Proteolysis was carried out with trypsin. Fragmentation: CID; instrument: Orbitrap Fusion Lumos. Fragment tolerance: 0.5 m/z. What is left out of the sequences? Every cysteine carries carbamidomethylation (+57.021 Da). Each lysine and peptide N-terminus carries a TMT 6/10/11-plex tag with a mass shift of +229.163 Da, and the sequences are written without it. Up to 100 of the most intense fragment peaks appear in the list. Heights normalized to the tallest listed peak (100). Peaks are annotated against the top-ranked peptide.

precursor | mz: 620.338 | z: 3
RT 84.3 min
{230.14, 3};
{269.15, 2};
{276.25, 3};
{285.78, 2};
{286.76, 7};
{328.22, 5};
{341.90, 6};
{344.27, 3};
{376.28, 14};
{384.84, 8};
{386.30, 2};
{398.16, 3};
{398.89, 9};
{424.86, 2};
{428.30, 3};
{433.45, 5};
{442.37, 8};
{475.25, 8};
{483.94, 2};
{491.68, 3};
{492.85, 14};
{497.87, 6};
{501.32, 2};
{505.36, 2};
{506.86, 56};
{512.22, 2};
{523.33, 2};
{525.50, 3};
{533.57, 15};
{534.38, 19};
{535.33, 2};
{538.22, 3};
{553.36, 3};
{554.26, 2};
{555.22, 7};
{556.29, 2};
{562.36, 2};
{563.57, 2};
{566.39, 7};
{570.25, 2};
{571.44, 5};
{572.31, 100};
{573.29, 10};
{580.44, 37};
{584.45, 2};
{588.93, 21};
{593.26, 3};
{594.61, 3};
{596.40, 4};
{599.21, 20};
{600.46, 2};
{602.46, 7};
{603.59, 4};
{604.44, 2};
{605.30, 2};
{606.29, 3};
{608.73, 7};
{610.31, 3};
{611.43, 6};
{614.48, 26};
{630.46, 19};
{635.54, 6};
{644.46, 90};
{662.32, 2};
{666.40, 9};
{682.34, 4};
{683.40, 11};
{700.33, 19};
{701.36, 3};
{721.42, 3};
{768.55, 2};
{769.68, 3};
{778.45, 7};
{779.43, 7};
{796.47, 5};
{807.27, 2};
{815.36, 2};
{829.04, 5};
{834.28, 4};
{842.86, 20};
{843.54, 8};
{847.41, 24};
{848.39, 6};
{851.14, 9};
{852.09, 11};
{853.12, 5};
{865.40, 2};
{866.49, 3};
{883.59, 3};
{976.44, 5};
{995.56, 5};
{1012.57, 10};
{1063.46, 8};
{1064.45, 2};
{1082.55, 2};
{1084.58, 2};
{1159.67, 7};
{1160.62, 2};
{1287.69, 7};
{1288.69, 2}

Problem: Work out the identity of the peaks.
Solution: y4 at 475.25, y5 +P at 572.31, y6 +Q at 700.33, y7 +F at 847.41, y8 +E at 976.44, y9 +S at 1063.46, y10++ +L at 588.93, b1 +R at 386.30, b3 +PS at 570.25, b4 +L at 683.40, b5 +L at 796.47, b5++ at 398.89, b6 +S at 883.59, b7 +E at 1012.57, b7++ at 506.86, b8 +F at 1159.67, b8++ at 580.44, b9 +Q at 1287.69, b9++ at 644.46, b11++ +PG at 721.42, b13++ +NE at 842.86, y5-NH3 at 555.22, y6-H2O at 682.34, b3-NH3 at 553.36, b4-NH3 at 666.40, b6-NH3 at 866.49, p-H2O+++ at 614.48, y5-NH3 isotope at 556.29, y5 isotope at 573.29, y6 isotope at 701.36, y7 isotope at 848.39, y9 isotope at 1064.45, b8 isotope at 1160.62, b9 isotope at 1288.69

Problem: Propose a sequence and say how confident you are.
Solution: RPSLLSEFQPGNER
Estimated probability: 99%